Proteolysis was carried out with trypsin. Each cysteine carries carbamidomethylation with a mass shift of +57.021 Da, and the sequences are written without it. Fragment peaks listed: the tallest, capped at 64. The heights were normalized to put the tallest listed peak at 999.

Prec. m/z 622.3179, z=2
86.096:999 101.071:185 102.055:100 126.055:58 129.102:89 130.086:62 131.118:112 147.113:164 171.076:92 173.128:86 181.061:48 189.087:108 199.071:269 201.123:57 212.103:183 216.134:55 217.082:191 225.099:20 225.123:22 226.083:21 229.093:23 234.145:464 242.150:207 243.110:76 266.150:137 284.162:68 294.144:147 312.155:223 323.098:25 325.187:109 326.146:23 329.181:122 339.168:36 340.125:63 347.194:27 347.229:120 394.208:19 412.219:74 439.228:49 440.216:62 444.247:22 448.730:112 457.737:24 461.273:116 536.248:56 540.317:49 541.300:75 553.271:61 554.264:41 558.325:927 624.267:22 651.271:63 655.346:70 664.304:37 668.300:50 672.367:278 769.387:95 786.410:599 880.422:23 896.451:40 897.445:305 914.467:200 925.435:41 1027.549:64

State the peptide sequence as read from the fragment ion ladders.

The neutral mass calculated from the precursor m/z 622.3179 and charge 2+ is 1242.621 Da.

y series read C-terminus first; origin at water plus a proton (19.018):
y1 147.113: +128.095 = K
y2 234.145: +87.032 = S
y3 347.229: +113.084 = L/I
y4 461.273: +114.044 = N
y5 558.325: +97.052 = P
y6 672.367: +114.042 = N
y7 786.410: +114.043 = N
y8 914.467: +128.057 = Q
y9 1027.549: +113.082 = L/I
Subtracting the last y ion from MH+: 216.08 = possibly D + T, or E + S

So far the sequence reads {216.08}LQNNPNLSK, with masses in place of the unread parts. L is written for L/I.

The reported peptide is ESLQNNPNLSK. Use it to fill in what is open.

The gap of 216.08 is ES, calculated 216.075.
Peptide mass: 1242.620 Da (calculated).

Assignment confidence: 99%
Assigned peaks: 86.096 (Imm-L/I), 558.325 (y5), 786.410 (y7), 234.145 (y2), 897.445 (y8-NH3), 672.367 (y6), 199.071 (b2-H2O), 312.155 (b3-H2O), 242.150 (int. LQ), 914.467 (y8), 217.082 (b2), 101.071 (Imm-Q), 212.103 (int. NP), 147.113 (y1), 329.181 (int. SLQ), 347.229 (y3), 461.273 (y4), 448.730 (y8-H2O²⁺), 325.187 (int. PNL), 189.087 (a2), 102.055 (a1), 769.387 (y7-NH3), 129.102 (y1-H2O), 173.128 (int. SL-CO), 243.110 (int. QN), 541.300 (y5-NH3), 412.219 (int. PNLS), 655.346 (y6-NH3), 1027.549 (y9), 130.086 (y1-NH3), 440.216 (b4-H2O), 201.123 (int. SL), 216.134 (y2-H2O), 668.300 (b6-H2O), 540.317 (y5-H2O), 439.228 (int. NPNL), 896.451 (y8-H2O), 457.737 (y8²⁺), 326.146 (int. NNP), 229.093 (int. NN), 444.247 (y4-NH3)